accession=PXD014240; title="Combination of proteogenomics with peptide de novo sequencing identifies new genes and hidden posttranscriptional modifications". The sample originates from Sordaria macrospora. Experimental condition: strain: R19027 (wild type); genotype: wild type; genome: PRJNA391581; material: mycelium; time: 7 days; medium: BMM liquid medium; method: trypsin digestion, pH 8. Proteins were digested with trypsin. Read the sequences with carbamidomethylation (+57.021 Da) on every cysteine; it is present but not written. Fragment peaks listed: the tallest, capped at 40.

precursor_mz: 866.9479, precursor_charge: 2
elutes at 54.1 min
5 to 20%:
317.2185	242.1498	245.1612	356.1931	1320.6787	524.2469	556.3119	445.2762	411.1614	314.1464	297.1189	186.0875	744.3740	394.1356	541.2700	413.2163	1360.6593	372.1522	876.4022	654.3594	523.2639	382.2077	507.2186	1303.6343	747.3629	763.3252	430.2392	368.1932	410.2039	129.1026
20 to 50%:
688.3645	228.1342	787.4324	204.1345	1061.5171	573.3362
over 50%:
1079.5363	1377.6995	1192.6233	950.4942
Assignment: GGLQGQIEYVDQQIGK [99%]
Modifications: none | Precursor error: +1.2 ppm | Matched intensity: 85% | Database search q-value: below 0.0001 | Protein: Uncharacterized protein (SMACR_00508, A0A8S9A3A0) | Residues: 57-72 | Measured neutral mass: 1731.881 Da | Residues whose order the peaks leave open: G1-L3, G15-K16
What each peak is: 129.10: y1-H2O; 186.09: internal-QG; 204.13: y2; 228.13: b3; 242.15: internal-LQ; 314.15: internal-QGQ; 317.22: y3; 356.19: b4; 372.15: internal-DQQ; 413.22: b5; 445.28: y4; 523.26: b6-H2O; 524.25: b6-NH3; 541.27: b6; 556.31: y5-NH3; 573.34: y5; 654.36: b7; 688.36: y6; 744.37: y13-H2O^2+; 787.43: y7; 950.49: y8; 1061.52: y9-H2O; 1079.54: y9; 1192.62: y10; 1320.68: y11; 1377.70: y12